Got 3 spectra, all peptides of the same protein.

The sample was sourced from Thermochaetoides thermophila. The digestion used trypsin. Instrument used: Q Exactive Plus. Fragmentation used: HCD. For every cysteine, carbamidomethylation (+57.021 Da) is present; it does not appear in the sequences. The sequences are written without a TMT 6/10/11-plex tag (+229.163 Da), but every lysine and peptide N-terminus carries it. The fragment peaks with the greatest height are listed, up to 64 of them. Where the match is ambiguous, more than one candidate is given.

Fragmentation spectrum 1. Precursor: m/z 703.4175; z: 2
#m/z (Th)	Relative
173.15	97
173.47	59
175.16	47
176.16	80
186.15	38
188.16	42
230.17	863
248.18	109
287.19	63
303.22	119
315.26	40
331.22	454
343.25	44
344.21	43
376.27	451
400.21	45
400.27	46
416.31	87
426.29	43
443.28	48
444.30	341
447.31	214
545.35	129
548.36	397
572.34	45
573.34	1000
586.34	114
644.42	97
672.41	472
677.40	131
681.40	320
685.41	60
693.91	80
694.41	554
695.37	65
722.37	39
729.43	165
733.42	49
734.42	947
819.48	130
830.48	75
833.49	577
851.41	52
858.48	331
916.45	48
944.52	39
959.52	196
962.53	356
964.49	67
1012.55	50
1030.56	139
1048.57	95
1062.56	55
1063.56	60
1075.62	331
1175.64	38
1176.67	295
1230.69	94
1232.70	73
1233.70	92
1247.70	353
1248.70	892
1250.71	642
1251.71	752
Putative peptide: TLEVGETAK, confident
Annotation:
tag ion	230.17
a(1)	303.22
b(1)	331.22
y(1)	376.27
a(2)	416.31
b(2)-H2O	426.29
b(2)	444.30
y(2)	447.31
a(3)	545.35
y(3)	548.36
b(3)	573.34
a(4)	644.42
b(4)	672.41
y(4)	677.40
precursor-H2O 2+	694.41
b(5)	729.43
y(5)	734.42
a(6)	830.48
y(6)	833.49
b(6)	858.48
y(7)-H2O	944.52
b(7)	959.52
y(7)	962.53
b(8)-H2O	1012.55
b(8)	1030.56
y(8)	1075.62

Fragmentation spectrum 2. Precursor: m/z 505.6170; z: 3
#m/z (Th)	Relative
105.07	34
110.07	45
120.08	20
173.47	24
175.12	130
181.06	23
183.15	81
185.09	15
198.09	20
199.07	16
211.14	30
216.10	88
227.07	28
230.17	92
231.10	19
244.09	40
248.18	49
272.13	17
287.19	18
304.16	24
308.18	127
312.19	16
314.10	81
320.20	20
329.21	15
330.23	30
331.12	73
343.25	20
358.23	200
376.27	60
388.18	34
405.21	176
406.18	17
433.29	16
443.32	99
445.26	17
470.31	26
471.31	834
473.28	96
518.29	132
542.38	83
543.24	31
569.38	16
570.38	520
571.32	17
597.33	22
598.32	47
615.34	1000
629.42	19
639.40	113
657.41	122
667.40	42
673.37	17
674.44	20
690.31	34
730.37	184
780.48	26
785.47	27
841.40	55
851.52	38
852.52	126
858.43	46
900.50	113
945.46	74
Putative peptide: GALVSQDPITER, confident
Annotation:
y(1)	175.12
internal-PI-CO	183.15
internal-SQ-H2O	198.09
internal-PI	211.14
internal-SQ	216.10
tag ion	230.17
internal-TE	231.10
internal-QD	244.09
b(1)	287.19
y(2)	304.16
y(5) 2+	308.18
internal-PIT	312.19
a(2)	330.23
internal-SQD	331.12
b(2)	358.23
y(3)-NH3	388.18
y(3)	405.21
a(3)	443.32
b(3)	471.31
y(4)	518.29
a(4)	542.38
b(4)	570.38
y(5)-H2O	597.33
y(5)-NH3	598.32
y(5)	615.34
a(5)	629.42
b(5)-H2O	639.40
b(5)	657.41
y(6)	730.37
b(6)	785.47
y(7)-NH3	841.40
y(7)	858.43
b(7)	900.50
y(8)	945.46

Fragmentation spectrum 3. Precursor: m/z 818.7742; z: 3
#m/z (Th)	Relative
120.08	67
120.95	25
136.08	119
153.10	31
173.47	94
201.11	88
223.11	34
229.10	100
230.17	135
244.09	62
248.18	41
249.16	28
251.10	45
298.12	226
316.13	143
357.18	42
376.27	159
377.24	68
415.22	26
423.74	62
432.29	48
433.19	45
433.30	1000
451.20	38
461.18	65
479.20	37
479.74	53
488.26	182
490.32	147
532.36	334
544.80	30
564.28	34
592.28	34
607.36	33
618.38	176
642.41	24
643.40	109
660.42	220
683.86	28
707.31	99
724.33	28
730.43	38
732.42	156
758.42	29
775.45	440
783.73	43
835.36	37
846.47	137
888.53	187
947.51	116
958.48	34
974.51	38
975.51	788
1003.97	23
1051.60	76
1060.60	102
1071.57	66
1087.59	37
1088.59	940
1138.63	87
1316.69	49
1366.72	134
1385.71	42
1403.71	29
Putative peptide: FLQNNELPMSYLDQVGK, confident
Annotation:
immonium F	120.08
immonium Y	136.08
internal-PM-CO	201.11
internal-SY-CO	223.11
internal-PM	229.10
tag ion	230.17
internal-NE	244.09
internal-SY	251.10
internal-PMS-H2O	298.12
internal-PMS	316.13
internal-NEL	357.18
y(1)	376.27
b(1)	377.24
y(2)	433.30
internal-PMSY	479.20
b(2)	490.32
y(3)	532.36
internal-PMSYL	592.28
b(3)	618.38
y(4)-H2O	642.41
y(4)-NH3	643.40
y(4)	660.42
y(10) 2+	683.86
internal-PMSYLD	707.31
b(4)	732.42
y(5)-NH3	758.42
y(5)	775.45
b(5)	846.47
y(6)	888.53
a(6)	947.51
b(6)-NH3	958.48
b(6)	975.51
y(7)	1051.60
a(7)	1060.60
b(7)-NH3	1071.57
b(7)	1088.59
y(8)	1138.63
b(9)	1316.69
y(10)	1366.72
b(10)-H2O	1385.71
b(10)	1403.71

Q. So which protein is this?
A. Putative ubiquitin binding protein (CTHT_0004050, G0RZS8, Chaetomium thermophilum).

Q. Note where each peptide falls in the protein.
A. FLQNNELPMSYLDQVGK (448-464), GALVSQDPITER (618-629), TLEVGETAK (771-779).

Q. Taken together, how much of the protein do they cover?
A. The protein has 803 residues and they cover 38 of them (5%).